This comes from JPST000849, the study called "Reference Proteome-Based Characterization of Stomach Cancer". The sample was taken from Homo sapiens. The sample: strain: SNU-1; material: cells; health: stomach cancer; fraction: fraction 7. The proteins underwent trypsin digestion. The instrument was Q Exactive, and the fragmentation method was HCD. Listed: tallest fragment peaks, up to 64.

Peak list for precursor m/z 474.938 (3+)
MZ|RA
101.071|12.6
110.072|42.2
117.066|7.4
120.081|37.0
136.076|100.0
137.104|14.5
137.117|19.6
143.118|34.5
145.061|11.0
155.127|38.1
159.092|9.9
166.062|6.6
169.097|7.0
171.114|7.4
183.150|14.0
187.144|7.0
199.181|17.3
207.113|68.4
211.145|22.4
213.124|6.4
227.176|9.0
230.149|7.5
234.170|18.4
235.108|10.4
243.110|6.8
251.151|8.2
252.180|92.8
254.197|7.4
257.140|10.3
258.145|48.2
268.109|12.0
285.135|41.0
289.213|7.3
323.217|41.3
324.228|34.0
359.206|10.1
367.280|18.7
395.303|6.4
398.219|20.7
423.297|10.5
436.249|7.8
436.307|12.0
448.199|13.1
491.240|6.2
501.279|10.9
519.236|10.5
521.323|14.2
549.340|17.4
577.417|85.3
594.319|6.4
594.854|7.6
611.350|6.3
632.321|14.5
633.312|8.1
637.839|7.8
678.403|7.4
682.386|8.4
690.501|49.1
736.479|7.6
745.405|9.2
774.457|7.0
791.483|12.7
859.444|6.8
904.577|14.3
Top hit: AYFHLLNQIAPK(+8.01)
Probability correct: 0.99
Modified residues: a heavy SILAC label on K12 | Chemical formula: C62[13C]6H103N15[15N]2O16 | Monoisotopic mass: 1421.7911 Da | Explained intensity: 58% | Bonds covered: 9 of 11 | Residues the ladder does not order: A1-Y2, Q8-I9
Annotated peaks: 136.076 (imm Y) | 252.180 (y2) | 207.113 (a2) | 110.072 (imm H) | 323.217 (y3) | 285.135 (FH internal) | 155.127 (y1) | 120.081 (imm F) | 398.219 (FHL internal) | 137.117 (y1-H2O) | 234.170 (y2-H2O) | 199.181 (LL-CO internal) | 632.321 (b5) | 904.577 (y8) | 521.323 (y9(2+)) | 448.199 (YFH internal) | 791.483 (y7) | 101.071 (imm Q) | 519.236 (b4) | 235.108 (b2) | 257.140 (FH-CO internal) | 745.405 (b6) | 227.176 (LL internal) | 251.151 (HL internal) | 594.854 (y10(2+)) | 678.403 (y6) | 169.097 (AP internal) | 774.457 (y7-NH3) | 859.444 (b7) | 243.110 (NQ internal) | 491.240 (a4)